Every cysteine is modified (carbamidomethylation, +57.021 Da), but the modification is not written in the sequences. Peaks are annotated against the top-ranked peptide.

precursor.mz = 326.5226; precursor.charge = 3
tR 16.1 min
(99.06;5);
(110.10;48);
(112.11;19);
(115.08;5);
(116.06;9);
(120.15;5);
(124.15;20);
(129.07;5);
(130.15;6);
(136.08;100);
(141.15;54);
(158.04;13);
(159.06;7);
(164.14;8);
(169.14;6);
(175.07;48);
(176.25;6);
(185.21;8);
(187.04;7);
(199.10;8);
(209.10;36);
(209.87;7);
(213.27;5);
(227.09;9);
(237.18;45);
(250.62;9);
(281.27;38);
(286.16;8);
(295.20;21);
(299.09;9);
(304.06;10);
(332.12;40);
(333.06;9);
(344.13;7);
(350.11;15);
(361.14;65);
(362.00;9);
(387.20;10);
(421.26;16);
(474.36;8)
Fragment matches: y1 +R (175.07), y2 +E (304.06), y3 +G (361.14), y4 +L (474.36), b2 +HV (237.18), b3 +L (350.11), b4 +A (421.26), y1-NH3 (158.04), y2-H2O (286.16), y3-NH3 (344.13), a2 (209.10), immonium H (110.10), y3 iso1 (362.00)
Proposed peptide: HVLAT(-h2o)LGER - 0.90
Modifications: dehydration on T5 | Precursor mass error: +0.6 ppm | Share of listed intensity explained: 43% | From protein: Myosin light chain 3 (MYL3, P08590) | Taxon: Homo sapiens | Measured neutral mass: 976.546 Da

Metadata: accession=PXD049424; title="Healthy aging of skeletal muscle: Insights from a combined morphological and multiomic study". Species sampled: Homo sapiens. Recorded for this sample: material: skeletal muscle biopsy; clinical group: healthy (no neuromuscular disorder); extract: whole tissue protein lysate, tryptic digest. Protease: trypsin. MS instrument: Orbitrap Fusion Lumos | fragmentation: HCD. Expect fragment mass errors of up to 0.5 m/z.